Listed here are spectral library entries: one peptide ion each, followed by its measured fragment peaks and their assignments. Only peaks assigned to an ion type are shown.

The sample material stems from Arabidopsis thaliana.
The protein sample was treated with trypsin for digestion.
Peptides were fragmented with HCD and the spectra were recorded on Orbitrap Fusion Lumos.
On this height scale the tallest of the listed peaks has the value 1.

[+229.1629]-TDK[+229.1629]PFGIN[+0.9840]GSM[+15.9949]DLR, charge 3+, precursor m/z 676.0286
175.119 / 0.102 [y1]
230.170 / 0.220 [cleaved tag]
288.203 / 0.929 [y2]
331.218 / 0.026 [b1]
402.255 / 0.113 [b3^2]
446.245 / 0.244 [b2]
524.316 / 0.062 [b5^2]
552.827 / 0.131 [b6^2]
609.369 / 0.157 [b7^2]
630.321 / 0.219 [y6-64]
654.696 / 1.000 [precursor-64^3]
666.883 / 0.499 [b8^2]
670.025 / 0.046 [precursor-18^3]
694.319 / 0.102 [y6]
738.911 / 0.040 [b10^2]
745.347 / 0.076 [y7-64]
758.921 / 0.081 [y12-64^2]
790.919 / 0.044 [y12^2]
803.505 / 0.029 [b3]
809.345 / 0.029 [y7]
869.940 / 0.129 [b12^2]
1159.574 / 0.040 [y11-64]
Assignment confidence: secure, 99%

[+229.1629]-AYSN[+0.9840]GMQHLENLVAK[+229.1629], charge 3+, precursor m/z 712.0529
110.071 / 0.589 [H immonium]
136.076 / 0.442 [Y immonium]
230.170 / 0.366 [cleaved tag]
251.150 / 0.079 [internal-HL]
376.276 / 0.738 [y1]
447.314 / 0.596 [y2]
546.382 / 0.549 [y3]
560.259 / 0.645 [b8^2]
616.802 / 0.222 [b9^2]
659.466 / 0.223 [y4]
666.331 / 0.347 [b4]
681.323 / 0.337 [b10^2]
723.352 / 0.302 [b5]
738.344 / 0.406 [b11^2]
773.509 / 0.415 [y5]
794.887 / 0.168 [b12^2]
826.396 / 0.073 [a6]
854.392 / 0.281 [b6]
885.529 / 0.086 [y6-17]
902.551 / 0.526 [y6]
954.457 / 0.106 [a7]
982.450 / 1.000 [b7]
1015.637 / 0.223 [y7]
1119.501 / 0.072 [b8]
Assignment confidence: probable, 95%

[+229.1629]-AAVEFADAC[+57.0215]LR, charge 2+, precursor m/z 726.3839
120.081 / 0.100 [F immonium]
175.119 / 0.188 [y1]
230.170 / 1.000 [cleaved tag]
273.213 / 0.093 [a1]
301.208 / 0.300 [b1]
372.245 / 0.156 [b2]
471.315 / 0.207 [b3]
519.272 / 0.502 [y4]
600.354 / 0.270 [b4]
747.428 / 0.160 [b5]
852.406 / 0.098 [y7]
933.491 / 0.425 [b7]
981.448 / 0.111 [y8]
1004.534 / 0.144 [b8]
1080.518 / 0.093 [y9]
1151.549 / 0.124 [y10]
Assignment confidence: secure, 99%

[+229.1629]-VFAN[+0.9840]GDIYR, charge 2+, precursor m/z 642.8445
120.081 / 0.127 [F immonium]
136.076 / 0.215 [Y immonium]
158.093 / 0.116 [y1-17]
175.119 / 0.454 [y1]
230.170 / 1.000 [cleaved tag]
288.083 / 0.060 [internal-N[+0.9840]GD]
301.244 / 0.202 [a1]
321.156 / 0.130 [y2-17]
329.239 / 0.255 [b1]
451.267 / 0.467 [y3]
476.308 / 0.135 [b2]
547.344 / 0.116 [b3]
623.315 / 0.558 [y5]
662.371 / 0.323 [b4]
738.342 / 0.110 [y6]
809.377 / 0.081 [y7]
834.419 / 0.563 [b6]
947.499 / 0.095 [b7]
956.445 / 0.168 [y8]
Assignment confidence: secure, 99%